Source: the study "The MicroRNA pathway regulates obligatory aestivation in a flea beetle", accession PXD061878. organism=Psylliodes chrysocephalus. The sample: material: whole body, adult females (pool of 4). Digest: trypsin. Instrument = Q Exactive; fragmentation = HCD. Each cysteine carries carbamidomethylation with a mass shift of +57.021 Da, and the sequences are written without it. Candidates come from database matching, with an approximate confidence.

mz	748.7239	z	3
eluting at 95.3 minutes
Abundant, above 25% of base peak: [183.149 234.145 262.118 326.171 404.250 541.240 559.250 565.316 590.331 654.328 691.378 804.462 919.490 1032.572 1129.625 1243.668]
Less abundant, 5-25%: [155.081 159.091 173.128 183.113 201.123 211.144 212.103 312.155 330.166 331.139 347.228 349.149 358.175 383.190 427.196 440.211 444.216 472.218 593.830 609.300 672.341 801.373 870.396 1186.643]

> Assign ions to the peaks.
155.081: internal GP
159.091: Imm-W
173.128: internal SL-CO
183.113: a2
183.149: internal PL-CO
201.123: internal SL
211.144: internal PL
212.103: internal GGP
234.145: y2
262.118: internal FN
312.155: internal SLE-H2O
326.171: internal PLD
330.166: internal SLE
331.139: internal FNS-H2O
347.228: y3
349.149: internal FNS
358.175: b3
383.190: internal GPLD
404.250: y4
472.218: b4
541.240: b5-H2O
559.250: b5
565.316: y10^2
590.331: y5
593.830: y11^2
654.328: b6-H2O
672.341: b6
691.378: y6
801.373: b7
804.462: y7
870.396: b8-H2O
919.490: y8
1032.572: y9
1129.625: y10
1186.643: y11
1243.668: y12

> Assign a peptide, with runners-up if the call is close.
  [Gln->pyro-Glu]-QVFNSLESLGGPLDLTWGLSK: 0.99

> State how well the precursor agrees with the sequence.
Calculated m/z: 748.7231; error: +1.1 ppm.

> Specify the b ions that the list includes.
b3, b4, b5, b6 and b7.

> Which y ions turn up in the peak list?
y2, y3, y4, y5, y6, y7, y8, y9, y10, y11 and y12.